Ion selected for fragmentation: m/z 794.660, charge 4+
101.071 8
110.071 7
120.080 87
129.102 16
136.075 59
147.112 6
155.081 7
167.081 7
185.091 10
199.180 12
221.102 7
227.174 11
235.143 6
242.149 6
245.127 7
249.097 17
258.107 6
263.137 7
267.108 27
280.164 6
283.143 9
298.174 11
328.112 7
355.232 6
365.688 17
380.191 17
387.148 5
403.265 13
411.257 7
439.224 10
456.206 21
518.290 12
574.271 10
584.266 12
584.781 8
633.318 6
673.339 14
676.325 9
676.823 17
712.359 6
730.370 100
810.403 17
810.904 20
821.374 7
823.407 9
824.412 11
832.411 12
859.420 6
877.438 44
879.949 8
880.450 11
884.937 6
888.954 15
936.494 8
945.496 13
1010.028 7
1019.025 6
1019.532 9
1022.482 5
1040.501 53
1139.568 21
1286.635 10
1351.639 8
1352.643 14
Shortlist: {"EHIGHVWFTKDP(ox)SIILFVYFPDDKQK": "about even, 50%", "EHIGHVW(ox)FTKDPSIILFVYFPDDKQK": "less likely, 20%"}
These differ only in where the modification sits.
Measured neutral mass: 3174.611 Da
Annotation for the first candidate: 730.370 is y6 | 120.080 is imm. F | 136.075 is imm. Y | 1040.501 is y8 | 877.438 is y7 | 267.108 is b2 | 456.206 is int PDDK | 1139.568 is y9 | 380.191 is b3 | 365.688 is y6++ | 249.097 is b2-H2O | 129.102 is y1-H2O | 888.954 is b15++ | 673.339 is b6 | 403.265 is y3 | 945.496 is b16++ | 832.411 is b14++ | 584.266 is int PDDKQ | 518.290 is y4 | 199.180 is int II-CO | 227.174 is int II | 880.450 is b15-H2O++ isotope | 1286.635 is y10 | 574.271 is b5 | 439.224 is y7++ | 1019.532 is b17++ isotope | 823.407 is b14-H2O++ | 101.071 is imm. Q | 879.949 is b15-H2O++ | 936.494 is b16-H2O++ | 328.112 is int PDD | 245.127 is int FP | 1010.028 is b17-H2O++ | 263.137 is int VY | 110.071 is imm. H | 147.112 is y1 | 235.143 is int VY-CO | 1019.025 is b17++ | 712.359 is y6-H2O | 633.318 is y5 | 859.420 is b7 | 1022.482 is y8-H2O

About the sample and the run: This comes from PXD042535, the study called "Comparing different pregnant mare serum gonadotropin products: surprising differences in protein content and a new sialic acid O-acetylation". In terms of species, the sample is from Equus caballus. Proteins were proteolysed with trypsin. Instrument used: Q Exactive.